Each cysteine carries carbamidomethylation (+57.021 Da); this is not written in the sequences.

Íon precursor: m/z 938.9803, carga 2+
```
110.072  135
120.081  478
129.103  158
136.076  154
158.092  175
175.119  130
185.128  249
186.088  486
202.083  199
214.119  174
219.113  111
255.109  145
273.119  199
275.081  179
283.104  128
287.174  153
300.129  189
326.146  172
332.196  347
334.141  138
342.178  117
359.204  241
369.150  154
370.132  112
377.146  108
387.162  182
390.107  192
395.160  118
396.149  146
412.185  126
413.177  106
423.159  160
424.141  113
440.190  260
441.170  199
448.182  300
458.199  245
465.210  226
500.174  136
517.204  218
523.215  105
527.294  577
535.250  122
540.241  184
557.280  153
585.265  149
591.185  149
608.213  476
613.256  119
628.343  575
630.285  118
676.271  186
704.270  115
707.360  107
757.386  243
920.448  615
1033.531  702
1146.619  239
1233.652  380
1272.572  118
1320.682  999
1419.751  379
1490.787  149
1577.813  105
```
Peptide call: NANSAVSSIIYETPAPSR
How sure: 0.90
Modified residues: none; Molecular formula: C80H129N23O29; Monoisotopic mass: 1875.9327 Da; Mass error: +7.1 ppm; Species: Saccharomyces cerevisiae; Order not shown by the fragments: N1-A2, P14-A15, P16-S17
Peak assignments: {"175.119": "y1", "359.204": "y3", "527.294": "y5", "628.343": "y6", "757.386": "y7", "920.448": "y8", "1033.531": "y9", "1146.619": "y10", "1233.652": "y11", "1320.682": "y12", "1419.751": "y13", "1490.787": "y14", "1577.813": "y15", "186.088": "b2", "300.129": "b3", "387.162": "b4", "458.199": "b5", "342.178": "y3-NH3", "283.104": "b3-NH3", "369.150": "b4-H2O", "370.132": "b4-NH3", "440.190": "b5-H2O", "441.170": "b5-NH3", "540.241": "b6-NH3", "158.092": "a2", "202.083": "NS internal", "255.109": "ANS-H2O internal", "273.119": "ANS internal", "136.076": "imm Y"}

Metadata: The sample originates from Saccharomyces cerevisiae. The sample: material: affinity-purified protein complexes from cell lysate; medium: YPD rich medium; time: grown to OD600 1.0; extract: anti-FLAG or IgG bead affinity purification, on-bead trypsin digest. Peptides were generated by digestion with trypsin. Instrument used: Q Exactive HF. Fragmentation used: HCD.